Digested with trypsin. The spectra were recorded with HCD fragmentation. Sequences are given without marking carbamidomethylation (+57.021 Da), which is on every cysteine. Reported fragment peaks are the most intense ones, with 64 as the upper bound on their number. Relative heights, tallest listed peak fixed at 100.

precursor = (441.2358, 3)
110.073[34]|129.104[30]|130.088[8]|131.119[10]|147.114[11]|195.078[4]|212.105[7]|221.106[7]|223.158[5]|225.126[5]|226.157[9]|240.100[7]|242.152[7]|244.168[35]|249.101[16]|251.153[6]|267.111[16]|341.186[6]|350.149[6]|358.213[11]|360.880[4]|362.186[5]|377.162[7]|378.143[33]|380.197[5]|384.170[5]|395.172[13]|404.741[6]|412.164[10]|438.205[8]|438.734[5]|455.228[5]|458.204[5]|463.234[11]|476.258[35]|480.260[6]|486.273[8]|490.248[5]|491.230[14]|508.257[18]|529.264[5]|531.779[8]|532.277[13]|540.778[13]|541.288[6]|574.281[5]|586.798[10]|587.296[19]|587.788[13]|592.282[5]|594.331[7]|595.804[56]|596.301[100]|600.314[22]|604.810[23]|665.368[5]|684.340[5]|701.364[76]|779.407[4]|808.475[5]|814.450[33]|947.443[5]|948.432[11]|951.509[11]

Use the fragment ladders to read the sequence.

The precursor m/z of 441.2358 at charge 3+ translates to a neutral mass of 1320.686 Da.

With water plus a proton (19.018) as the starting point, the y ladder from the C-terminus reads:
y1 147.114: +128.096 = K
y2 244.168: +97.054 = P
y3 358.213: +114.045 = N
y4 486.273: +128.060 = Q
y5 600.314: +114.041 = N
y6 701.364: +101.050 = T
y7 814.450: +113.086 = L/I
y8 951.509: +137.059 = H
Difference between MH+ and the last y ion: 370.18 = a gap that this step does not resolve

The b series is read from the N-terminus and starts from a proton (1.007):
b2 242.152: +241.145 = a gap (could be L/I + Q, in either order)
b4 508.257: +266.105 = a gap (could be E + H, in either order)

Joining the ladders at b 242.152 and y 951.509: 129.04 = E

Result: [gap 241.145]EHLTNQNPK, incomplete where a mass is shown. Leu and Ile weigh the same, so both are written L.

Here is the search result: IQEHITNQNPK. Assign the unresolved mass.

Gap 241.145 -> IQ (241.143)
Its calculated mass is 1320.679 Da, and the precursor gives 1320.686.

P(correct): 99%
Ion assignments: imm H at 110.073; y1-H2O at 129.104; y1-NH3 at 130.088; y1 at 147.114; int. NP at 212.105; int. HI-CO at 223.158; b2-NH3 at 225.126; y2-H2O at 226.157; b2 at 242.152; y2 at 244.168; int. EH-H2O at 249.101; int. HI at 251.153; int. EH at 267.111; y3-NH3 at 341.186; y3 at 358.213; int. EHI-H2O at 362.186; int. QEH-H2O at 377.162; int. EHI at 380.197; int. QEH at 395.172; int. TNQN at 458.204; y8²⁺ at 476.258; a4 at 480.260; y4 at 486.273; b4-H2O at 490.248; b4-NH3 at 491.230; b4 at 508.257; y9-H2O²⁺ at 531.779; y9²⁺ at 540.778; y10-H2O²⁺ at 595.804; y10-NH3²⁺ at 596.301; y5 at 600.314; y10²⁺ at 604.810; y6-NH3 at 684.340; y6 at 701.364; y7 at 814.450; y8 at 951.509